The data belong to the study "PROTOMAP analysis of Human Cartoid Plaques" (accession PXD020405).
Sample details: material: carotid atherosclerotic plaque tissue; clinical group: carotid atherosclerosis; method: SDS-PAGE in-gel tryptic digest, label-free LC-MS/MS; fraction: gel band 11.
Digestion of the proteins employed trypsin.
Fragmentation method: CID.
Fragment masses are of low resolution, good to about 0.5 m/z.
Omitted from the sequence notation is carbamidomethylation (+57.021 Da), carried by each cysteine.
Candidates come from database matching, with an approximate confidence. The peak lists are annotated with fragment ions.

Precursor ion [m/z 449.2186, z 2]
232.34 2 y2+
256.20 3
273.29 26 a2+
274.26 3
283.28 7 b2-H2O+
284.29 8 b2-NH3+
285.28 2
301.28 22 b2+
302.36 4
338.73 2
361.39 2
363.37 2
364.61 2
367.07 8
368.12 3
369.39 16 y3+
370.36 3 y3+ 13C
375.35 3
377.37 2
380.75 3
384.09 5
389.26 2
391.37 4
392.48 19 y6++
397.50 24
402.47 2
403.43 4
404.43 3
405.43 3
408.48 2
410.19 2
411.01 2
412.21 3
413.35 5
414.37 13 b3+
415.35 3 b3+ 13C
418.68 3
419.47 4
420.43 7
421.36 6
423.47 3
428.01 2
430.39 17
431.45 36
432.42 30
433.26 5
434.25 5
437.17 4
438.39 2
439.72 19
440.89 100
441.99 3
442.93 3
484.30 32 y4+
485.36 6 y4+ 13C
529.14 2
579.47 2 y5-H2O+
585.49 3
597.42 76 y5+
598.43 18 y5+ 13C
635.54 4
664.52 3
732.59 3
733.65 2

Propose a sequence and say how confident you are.
* NWLDHGR 95%

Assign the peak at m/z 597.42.
m/z 597.42 = y5+; the last 5 residues (LDHGR), charge 1+.

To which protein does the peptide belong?
Talin-1 (TLN1, Q9Y490), residues 172 to 178.

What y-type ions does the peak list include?
y2, y3, y4, y5 and y6.